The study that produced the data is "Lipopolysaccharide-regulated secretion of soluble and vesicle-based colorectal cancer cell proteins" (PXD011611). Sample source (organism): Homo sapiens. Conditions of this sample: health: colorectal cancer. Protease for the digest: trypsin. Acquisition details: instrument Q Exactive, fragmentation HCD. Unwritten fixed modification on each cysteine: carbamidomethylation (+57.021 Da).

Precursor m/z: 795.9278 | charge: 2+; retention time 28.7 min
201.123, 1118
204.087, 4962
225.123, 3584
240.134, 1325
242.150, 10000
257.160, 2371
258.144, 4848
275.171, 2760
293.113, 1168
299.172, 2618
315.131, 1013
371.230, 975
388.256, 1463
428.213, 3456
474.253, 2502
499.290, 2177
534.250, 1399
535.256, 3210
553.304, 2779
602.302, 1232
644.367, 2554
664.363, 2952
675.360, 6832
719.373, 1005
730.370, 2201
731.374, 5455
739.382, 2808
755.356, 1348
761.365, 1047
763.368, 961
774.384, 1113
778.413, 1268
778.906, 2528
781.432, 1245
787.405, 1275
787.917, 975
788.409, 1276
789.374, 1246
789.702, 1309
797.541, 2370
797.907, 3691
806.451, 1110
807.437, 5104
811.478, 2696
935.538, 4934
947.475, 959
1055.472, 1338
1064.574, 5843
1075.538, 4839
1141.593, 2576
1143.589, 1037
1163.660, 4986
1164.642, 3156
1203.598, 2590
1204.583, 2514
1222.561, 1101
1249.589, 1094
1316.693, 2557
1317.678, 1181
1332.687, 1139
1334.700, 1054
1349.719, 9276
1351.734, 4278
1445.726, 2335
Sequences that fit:
1) LQGEVEKYQQLQK (prob. 99%)
Formula: C70H115N19O23; Monoisotopic mass: 1589.8413 Da; Mass error: -0.2 ppm; Share of listed intensity explained: 58%; Bond coverage: 11 of 12; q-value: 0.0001; Protein: Prefoldin subunit 6 (PFDN6, O15212); Protein positions: 9-21; Species: Homo sapiens; Order not fixed by the main ion series: Q12-K13
Peak labels:
225.123: b2-NH3
242.150: b2
257.160: y2-H2O
258.144: y2-NH3
275.171: y2
299.172: b3
315.131: int(QGE)
371.230: y3-NH3
388.256: y3
428.213: b4
474.253: b8++
499.290: y4-NH3
602.302: b10++
644.367: y5
675.360: y11++
730.370: y12-H2O++
739.382: y12++
787.405: prec-NH3++
807.437: y6
935.538: y7
947.475: b8
1064.574: y8
1075.538: b9
1163.660: y9
1203.598: b10
1316.693: b11
1332.687: y11-NH3
1349.719: y11